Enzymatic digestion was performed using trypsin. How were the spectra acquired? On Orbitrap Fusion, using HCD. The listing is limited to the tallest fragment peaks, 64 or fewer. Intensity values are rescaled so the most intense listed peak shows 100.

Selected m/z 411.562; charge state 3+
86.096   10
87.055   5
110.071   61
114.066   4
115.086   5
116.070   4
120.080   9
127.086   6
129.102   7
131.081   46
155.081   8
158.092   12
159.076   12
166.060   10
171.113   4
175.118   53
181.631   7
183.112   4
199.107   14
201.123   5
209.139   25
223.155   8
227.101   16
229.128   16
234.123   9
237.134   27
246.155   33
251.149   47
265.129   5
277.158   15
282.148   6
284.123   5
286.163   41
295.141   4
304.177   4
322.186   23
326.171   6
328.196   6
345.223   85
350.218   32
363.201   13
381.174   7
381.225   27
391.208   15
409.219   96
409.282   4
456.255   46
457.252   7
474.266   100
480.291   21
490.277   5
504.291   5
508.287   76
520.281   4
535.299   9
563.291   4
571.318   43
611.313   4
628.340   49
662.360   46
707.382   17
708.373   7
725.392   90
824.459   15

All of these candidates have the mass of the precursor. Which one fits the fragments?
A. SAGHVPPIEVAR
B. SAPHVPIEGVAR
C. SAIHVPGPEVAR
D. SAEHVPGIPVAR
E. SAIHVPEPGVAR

C, SAIHVPGPEVAR. b and y ions that find a matching peak: 5 for A, 4 for B, 14 for C, 4 for D and 10 for E.

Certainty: almost certain
Assigned peaks: immonium L/I 86.096; immonium H 110.071; int(PG-CO) 127.086; a2 131.081; int(PG) 155.081; y1-NH3 158.092; b2 159.076; int(VA) 171.113; y1 175.118; int(PE-CO) 199.107; int(HV-CO) 209.139; int(IH-CO) 223.155; int(PE) 227.101; y2-NH3 229.128; int(HV) 237.134; y2 246.155; int(IH) 251.149; y5-H2O++ 277.158; int(GPE) 284.123; y5++ 286.163; int(AIH) 322.186; int(PEV) 326.171; y3-NH3 328.196; y3 345.223; int(IHV) 350.218; y7++ 363.201; int(PGPE) 381.174; a4 381.225; b4-H2O 391.208; b4 409.219; y4-H2O 456.255; y4 474.266; a5 480.291; b5-H2O 490.277; b5 508.287; y5 571.318; y6-NH3 611.313; y6 628.340; b7 662.360; y7-H2O 707.382; y7 725.392; y8 824.459